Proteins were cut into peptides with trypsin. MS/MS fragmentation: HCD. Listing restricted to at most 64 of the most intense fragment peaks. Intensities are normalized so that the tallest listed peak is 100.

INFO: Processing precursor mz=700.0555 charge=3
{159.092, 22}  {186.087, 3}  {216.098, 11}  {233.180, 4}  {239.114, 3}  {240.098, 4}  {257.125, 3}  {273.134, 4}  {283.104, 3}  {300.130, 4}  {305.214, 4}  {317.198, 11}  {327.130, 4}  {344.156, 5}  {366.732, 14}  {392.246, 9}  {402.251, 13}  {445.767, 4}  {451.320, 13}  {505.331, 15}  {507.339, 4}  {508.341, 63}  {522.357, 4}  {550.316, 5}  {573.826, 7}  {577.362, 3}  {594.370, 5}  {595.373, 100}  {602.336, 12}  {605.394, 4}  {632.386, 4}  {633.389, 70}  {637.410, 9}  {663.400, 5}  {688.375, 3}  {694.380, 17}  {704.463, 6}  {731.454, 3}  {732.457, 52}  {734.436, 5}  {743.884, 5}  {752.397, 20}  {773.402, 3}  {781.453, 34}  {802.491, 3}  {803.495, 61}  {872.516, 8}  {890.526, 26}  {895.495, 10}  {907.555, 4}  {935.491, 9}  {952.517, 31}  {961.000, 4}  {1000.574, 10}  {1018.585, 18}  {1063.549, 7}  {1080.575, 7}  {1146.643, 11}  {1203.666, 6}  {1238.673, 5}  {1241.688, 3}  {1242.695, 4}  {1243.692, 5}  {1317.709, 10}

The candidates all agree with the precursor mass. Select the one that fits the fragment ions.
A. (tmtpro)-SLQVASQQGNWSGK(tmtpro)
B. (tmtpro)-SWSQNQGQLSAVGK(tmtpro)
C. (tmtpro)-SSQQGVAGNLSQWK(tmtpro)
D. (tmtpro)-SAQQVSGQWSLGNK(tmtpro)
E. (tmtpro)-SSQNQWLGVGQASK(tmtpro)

(tmtpro)-SLQVASQQGNWSGK(tmtpro), choice A. The b and y ion matches total 17 for A, 3 for B, 3 for C, 2 for D and 2 for E.

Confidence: very high, 99%
Ion assignments:
y3 595.373
b3 633.389
y2 508.341
b5 803.495
b4 732.457
y4 781.453
y6 952.517
b6 890.526
W immonium 159.092
b7 1018.585
precursor-NH3+++ 694.380
b2 505.331
y1 451.320
internal SQ 216.098
b8 1146.643
y5 895.495
b7-H2O 1000.574
b10 1317.709
b1 392.246
y6-NH3 935.491
b6-H2O 872.516
y7 1080.575
y7-NH3 1063.549
a4 704.463
b9 1203.666
internal SQQ 344.156
internal QGN 300.130
cleaved tag 305.214
a3 605.394
internal QQ 257.125
y3-H2O 577.362
internal QG 186.087